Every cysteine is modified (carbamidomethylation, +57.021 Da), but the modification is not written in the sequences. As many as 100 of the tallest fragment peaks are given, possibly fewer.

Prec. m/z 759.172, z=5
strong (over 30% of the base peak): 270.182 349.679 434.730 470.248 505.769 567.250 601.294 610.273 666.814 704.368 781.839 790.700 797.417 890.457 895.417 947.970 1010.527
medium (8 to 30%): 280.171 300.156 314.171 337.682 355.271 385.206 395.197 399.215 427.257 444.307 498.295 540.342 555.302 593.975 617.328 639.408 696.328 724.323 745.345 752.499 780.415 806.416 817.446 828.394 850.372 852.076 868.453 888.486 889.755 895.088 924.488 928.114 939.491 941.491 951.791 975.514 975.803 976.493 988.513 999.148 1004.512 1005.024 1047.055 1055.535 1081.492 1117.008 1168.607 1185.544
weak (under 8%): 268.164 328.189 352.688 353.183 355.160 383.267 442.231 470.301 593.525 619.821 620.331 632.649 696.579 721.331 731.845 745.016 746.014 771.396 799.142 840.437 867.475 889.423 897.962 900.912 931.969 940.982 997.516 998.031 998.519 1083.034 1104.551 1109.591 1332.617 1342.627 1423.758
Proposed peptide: DRESLPVAAAVEALHAYSLVHDDLPSMDDDDLRR (secure)
Chemical formula: C161H255N47O57S
Monoisotopic mass: 3790.8221 Da
Cleavages seen: 23 of 33
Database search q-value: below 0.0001
From protein: Geranylgeranyl diphosphate synthase (Pden_0399, A1AZ19)
Precursor neutral mass: 3790.824 Da
Order not shown by the fragments: D1-L5, Y17-S18, P25-D28, L32-R34
Matched peaks: internal PVA = 268.164; y4^2 = 280.171; internal AVE = 300.156; internal EAL = 314.171; y5^2 = 337.682; b6^2 = 349.679; y6^2 = 395.197; b7^2 = 399.215; b8^2 = 434.730; y3 = 444.307; b9^2 = 470.248; b10^2 = 505.769; b11^2 = 555.302; y14^3 = 567.250; b5 = 601.294; y10^2 = 610.273; b12^2 = 619.821; y11^2 = 666.814; y18^3 = 721.331; y12^2 = 724.323; y19^3 = 745.016; b15^2 = 780.415; y13^2 = 781.839; y20^3 = 790.700; b7 = 797.417; y21^3 = 828.394; y14^2 = 850.372; y22^3 = 852.076; b8 = 868.453; y23^3 = 895.088; y23^3 iso1 = 895.417; y24^3 = 928.114; b18-H2O^2 = 931.969; b9 = 939.491; b18^2 = 940.982; y25^3 = 951.791; b19-H2O^2 = 988.513; b19^2 = 997.516; y27^3 = 999.148; b10 = 1010.527; b20^2 = 1047.055; y18^2 = 1081.492; b11 = 1109.591; y19^2 = 1117.008; y20^2 = 1185.544; y11 = 1332.617

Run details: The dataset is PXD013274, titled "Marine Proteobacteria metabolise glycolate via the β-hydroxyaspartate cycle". The biological source of the sample is Paracoccus denitrificans PD1222. The study asks how marine Proteobacteria assimilate glyoxylate derived from glycolate, and proposes the β-hydroxyaspartate cycle. The proteome of Paracoccus denitrificans grown on glycolate was compared with growth on succinate, with four replicate cultures per carbon source. Sample details: strain: PD1222; material: cells; time: mid-exponential phase; extract: SDS lysate, tryptic peptides (SP3). Protease for the digest: trypsin. MS used: Q Exactive.